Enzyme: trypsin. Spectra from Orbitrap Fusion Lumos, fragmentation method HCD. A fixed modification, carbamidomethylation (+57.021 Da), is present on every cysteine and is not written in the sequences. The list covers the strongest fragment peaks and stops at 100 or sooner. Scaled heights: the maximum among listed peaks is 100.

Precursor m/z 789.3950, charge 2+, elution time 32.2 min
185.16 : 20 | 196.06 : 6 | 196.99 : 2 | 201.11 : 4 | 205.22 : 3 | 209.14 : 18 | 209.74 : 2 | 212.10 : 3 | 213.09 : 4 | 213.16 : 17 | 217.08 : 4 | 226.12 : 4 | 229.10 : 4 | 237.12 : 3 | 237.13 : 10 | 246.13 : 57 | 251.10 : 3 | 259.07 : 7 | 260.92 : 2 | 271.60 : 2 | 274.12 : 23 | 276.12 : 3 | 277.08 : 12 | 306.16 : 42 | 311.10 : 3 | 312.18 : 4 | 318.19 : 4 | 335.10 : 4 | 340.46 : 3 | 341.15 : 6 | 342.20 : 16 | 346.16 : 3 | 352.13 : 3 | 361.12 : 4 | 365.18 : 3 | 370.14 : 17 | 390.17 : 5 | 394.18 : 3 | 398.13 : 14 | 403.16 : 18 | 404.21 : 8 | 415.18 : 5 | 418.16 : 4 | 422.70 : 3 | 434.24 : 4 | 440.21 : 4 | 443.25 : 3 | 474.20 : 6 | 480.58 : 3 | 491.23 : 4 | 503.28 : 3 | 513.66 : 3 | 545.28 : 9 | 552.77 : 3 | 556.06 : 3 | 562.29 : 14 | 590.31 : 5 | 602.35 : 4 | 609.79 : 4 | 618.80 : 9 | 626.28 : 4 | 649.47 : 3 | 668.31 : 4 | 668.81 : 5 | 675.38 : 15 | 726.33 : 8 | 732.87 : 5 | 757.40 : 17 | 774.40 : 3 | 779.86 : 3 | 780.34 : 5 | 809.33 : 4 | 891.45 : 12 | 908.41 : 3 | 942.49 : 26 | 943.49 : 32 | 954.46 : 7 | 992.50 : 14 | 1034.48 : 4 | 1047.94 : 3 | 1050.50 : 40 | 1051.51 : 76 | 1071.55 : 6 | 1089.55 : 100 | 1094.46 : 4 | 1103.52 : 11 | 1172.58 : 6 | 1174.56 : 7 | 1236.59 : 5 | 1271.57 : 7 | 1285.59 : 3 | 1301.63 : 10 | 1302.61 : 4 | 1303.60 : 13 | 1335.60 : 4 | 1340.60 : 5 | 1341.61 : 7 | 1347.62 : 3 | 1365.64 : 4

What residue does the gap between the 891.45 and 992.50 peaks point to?
It works out to 101.05, which fits threonine (T) (residue mass 101.05).

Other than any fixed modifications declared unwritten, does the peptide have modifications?
The answer is yes: oxidation on M4.

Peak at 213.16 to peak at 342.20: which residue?
Gap 129.04: glutamate (E), residue mass 129.04.

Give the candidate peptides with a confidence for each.
VLEM[+15.9949]PTTDLGASATR, probability 0.99

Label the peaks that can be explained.
434.24: y4 | 562.29: y6 | 675.38: y7 | 891.45: y9 | 992.50: y10 | 1089.55: y11 | 545.28: y11(2+) | 1236.59: y12 | 618.80: y12(2+) | 1365.64: y13 | 213.16: b2 | 342.20: b3 | 1071.55: y11-H2O | 1172.58: y12-CH4SO | 609.79: y12-H2O(2+) | 1301.63: y13-CH4SO | 1347.62: y13-H2O | 185.16: a2 | 757.40: precursor-CH4SO(2+) | 390.17: int(LEM[+15.9949]) | 415.18: int(PTTD)

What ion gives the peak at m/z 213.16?
mz=213.16; ion=b2; description=the first 2 residues (VL), charge 1+